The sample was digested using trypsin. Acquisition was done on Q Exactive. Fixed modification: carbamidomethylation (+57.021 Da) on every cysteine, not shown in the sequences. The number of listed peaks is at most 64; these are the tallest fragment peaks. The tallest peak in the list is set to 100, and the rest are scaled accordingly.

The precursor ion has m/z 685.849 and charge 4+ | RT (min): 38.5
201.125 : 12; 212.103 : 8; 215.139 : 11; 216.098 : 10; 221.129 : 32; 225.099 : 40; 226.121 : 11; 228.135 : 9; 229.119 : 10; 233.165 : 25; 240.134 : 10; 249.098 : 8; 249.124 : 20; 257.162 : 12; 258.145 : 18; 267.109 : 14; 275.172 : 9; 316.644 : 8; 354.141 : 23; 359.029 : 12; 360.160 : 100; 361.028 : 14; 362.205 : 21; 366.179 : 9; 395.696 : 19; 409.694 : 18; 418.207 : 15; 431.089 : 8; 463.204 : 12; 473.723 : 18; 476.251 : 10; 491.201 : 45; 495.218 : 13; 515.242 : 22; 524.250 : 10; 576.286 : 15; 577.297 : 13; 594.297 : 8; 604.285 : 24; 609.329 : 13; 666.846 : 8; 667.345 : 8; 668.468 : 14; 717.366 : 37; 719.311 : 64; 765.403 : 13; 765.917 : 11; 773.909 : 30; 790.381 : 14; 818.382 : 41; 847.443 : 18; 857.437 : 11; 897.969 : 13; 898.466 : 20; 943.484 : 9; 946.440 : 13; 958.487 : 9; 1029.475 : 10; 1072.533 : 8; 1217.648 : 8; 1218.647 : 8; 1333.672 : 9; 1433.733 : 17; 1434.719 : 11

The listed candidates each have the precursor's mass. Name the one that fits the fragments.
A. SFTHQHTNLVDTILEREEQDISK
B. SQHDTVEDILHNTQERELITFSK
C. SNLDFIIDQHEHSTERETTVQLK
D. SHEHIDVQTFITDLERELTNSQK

Answer: D
Matched fragment ions of the b and y series: 0 for A, 1 for B, 0 for C and 23 for D.

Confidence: near certain, 99%
Identified fragments: 201.125: internal ID-CO; 215.139: internal IT; 216.098: internal TN; 221.129: internal TF-CO; 225.099: b2; 228.135: internal VQ; 229.119: internal ID; 249.098: internal HE-H2O; 249.124: internal TF; 257.162: y2-H2O; 258.145: y2-NH3; 267.109: internal HE; 275.172: y2; 354.141: b3; 360.160: b6 2+; 362.205: y3; 366.179: internal HID; 409.694: b7 2+; 463.204: a4; 473.723: b8 2+; 476.251: y4; 491.201: b4; 495.218: internal EHID; 515.242: b9-H2O 2+; 524.250: b9 2+; 576.286: a5; 577.297: y5; 604.285: b5; 609.329: y10 2+; 666.846: y11 2+; 667.345: y11 2+ 13C; 717.366: y12 2+; 719.311: b6; 765.403: y13-NH3 2+; 773.909: y13 2+; 790.381: a7; 818.382: b7; 847.443: y14 2+; 897.969: y15 2+; 898.466: y15 2+ 13C; 946.440: b8; 1029.475: b9-H2O; 1217.648: y10; 1218.647: y10 13C; 1433.733: y12